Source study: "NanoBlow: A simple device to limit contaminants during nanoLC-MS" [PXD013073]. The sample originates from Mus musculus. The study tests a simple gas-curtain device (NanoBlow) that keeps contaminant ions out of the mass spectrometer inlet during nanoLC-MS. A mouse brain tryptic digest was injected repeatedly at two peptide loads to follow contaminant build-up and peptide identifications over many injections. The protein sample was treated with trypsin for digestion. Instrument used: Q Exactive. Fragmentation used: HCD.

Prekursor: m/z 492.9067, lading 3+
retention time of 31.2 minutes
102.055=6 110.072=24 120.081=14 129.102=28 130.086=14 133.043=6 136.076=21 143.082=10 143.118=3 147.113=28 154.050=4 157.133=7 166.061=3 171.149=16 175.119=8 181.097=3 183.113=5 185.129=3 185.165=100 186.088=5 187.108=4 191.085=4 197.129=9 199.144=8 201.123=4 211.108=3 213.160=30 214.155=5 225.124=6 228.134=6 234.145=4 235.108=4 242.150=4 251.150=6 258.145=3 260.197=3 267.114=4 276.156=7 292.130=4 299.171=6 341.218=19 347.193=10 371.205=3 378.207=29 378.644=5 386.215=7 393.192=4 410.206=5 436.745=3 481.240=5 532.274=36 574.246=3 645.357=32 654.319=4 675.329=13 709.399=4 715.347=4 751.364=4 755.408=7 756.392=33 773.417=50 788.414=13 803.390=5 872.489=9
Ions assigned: 147.11 y(1)+ +K, 260.20 y(2)+ +L, 386.22 y(6)++, 201.12 b(2)+ +VT, 258.15 b(3)+ +G, 129.10 y(1)-H2O+, 130.09 y(1)-NH3+, 183.11 b(2)-H2O+, 110.07 immonium H
Peptide call: VTGDDSMRMSHLK, probability 90%
Modified residues: none | Formula: C59H101N19O21S2 | Theoretical neutral mass: 1475.6861 Da | Explained intensity: 16% | Bond coverage: 5 of 12 | Source protein: Filamin-A (Flna, Q8BTM8) | Position in protein: 1952-1964 | Taxon: Mus musculus | Measured neutral mass: 1475.698 Da | Stretches of unproven order: V1-T2, D4-M7, R8-H11